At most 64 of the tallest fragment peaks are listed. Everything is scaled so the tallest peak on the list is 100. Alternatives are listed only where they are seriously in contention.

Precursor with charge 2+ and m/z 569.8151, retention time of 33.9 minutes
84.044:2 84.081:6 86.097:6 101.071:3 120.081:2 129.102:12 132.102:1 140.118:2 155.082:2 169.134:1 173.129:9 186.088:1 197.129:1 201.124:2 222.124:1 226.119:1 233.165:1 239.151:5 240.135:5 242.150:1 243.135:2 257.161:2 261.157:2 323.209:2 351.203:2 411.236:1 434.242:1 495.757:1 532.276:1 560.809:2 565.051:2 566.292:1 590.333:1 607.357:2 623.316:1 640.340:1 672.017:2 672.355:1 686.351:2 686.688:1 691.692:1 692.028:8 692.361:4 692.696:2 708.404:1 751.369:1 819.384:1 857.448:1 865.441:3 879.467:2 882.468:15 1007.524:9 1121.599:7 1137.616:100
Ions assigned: 132.102 (y1 +L); 532.276 (y5); 882.468 (y9); 257.161 (b2 +KQ); 411.236 (b4 +PG); 607.357 (b6 +PV); 708.404 (b7 +T); 879.467 (b9 +NG); 1007.524 (b10 +Q); 242.150 (y2-H2O); 243.135 (y2-NH3); 865.441 (y9-NH3); 239.151 (b2-H2O); 240.135 (b2-NH3); 590.333 (b6-NH3); 495.757 (b10-NH3++); 560.809 (prec-H2O++); 351.203 (int PGPV); 566.292 (int PGPVTN); 84.044 (imm(Q-NH3)); 84.081 (imm(K-NH3)); 86.097 (imm(L/I)); 101.071 (imm(Q))
Proposed sequence: KQPGPVTNGQL - 0.99
Modified residues: none
Chemical formula: C49H83N15O16
Calculated monoisotopic mass: 1137.6142 Da
Explained intensity: 30%
Bond coverage: 6 of 10
From protein: Synaptosomal-associated protein 23 (SNAP23, O00161)
Taxon: Homo sapiens
Stretches of unproven order: K1-Q2, P3-G4, P5-V6, N8-G9

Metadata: This one is from Homo sapiens. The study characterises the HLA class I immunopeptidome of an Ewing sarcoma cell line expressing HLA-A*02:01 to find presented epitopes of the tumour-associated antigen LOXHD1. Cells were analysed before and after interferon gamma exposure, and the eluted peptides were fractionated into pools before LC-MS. Sample conditions: run type: fraction series; strain: SK-N-MC expressing HLA-A*02:01; material: cells; health: Ewing sarcoma; treatment: untreated; extract: HLA class I peptides (bb7.2 immunoprecipitation); fraction: 2. Note that the peptides were measured with no protease digestion. Instrument = Orbitrap Fusion.